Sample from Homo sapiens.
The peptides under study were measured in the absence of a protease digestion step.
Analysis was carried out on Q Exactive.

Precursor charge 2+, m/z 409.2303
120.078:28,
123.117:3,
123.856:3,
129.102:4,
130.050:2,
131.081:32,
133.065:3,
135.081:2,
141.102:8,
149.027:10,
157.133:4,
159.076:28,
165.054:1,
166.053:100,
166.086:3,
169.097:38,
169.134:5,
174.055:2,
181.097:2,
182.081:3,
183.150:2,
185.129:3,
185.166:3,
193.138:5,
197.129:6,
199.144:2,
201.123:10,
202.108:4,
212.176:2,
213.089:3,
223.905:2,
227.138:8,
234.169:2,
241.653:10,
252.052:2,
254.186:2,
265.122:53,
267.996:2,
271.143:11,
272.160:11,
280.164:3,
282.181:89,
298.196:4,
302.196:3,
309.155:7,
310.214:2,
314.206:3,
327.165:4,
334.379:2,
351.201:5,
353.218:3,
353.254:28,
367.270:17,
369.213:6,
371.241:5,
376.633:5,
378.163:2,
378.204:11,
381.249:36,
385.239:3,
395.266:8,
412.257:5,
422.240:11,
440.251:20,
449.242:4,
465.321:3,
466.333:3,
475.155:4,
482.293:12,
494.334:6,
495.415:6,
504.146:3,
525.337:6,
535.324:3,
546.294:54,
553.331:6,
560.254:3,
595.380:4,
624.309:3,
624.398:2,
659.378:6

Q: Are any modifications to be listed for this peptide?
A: Yes, this peptide has oxidation on M8.

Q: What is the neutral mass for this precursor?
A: Mass (neutral) 816.446 Da, computed as (m/z − 1.00728) × 2.

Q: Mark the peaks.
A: y1 at 166.05 | y2 at 265.12 | y3 at 378.20 | y4 at 449.24 | y5 at 546.29 | y6 at 659.38 | b2 at 159.08 | b3 at 272.16 | b4 at 369.21 | b5 at 440.25 | b6 at 553.33 | y2-CH4SO at 201.12 | y3-CH4SO at 314.21 | y6-CH4SO at 595.38 | b4-H2O at 351.20 | b5-H2O at 422.24 | b6-H2O at 535.32 | a2 at 131.08 | a5 at 412.26 | a6 at 525.34 | int(PA-CO) at 141.10 | int(AL-CO) at 157.13 | int(PA) at 169.10 | int(AL) at 185.13 | int(ALP) at 282.18 | int(ALPA) at 353.22 | int(PALV) at 381.25 | int(LPAL) at 395.27

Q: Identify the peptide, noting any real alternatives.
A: SALPALVM(ox)
Est. probability: 99%

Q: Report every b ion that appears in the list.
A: b2, b3, b4, b5 and b6.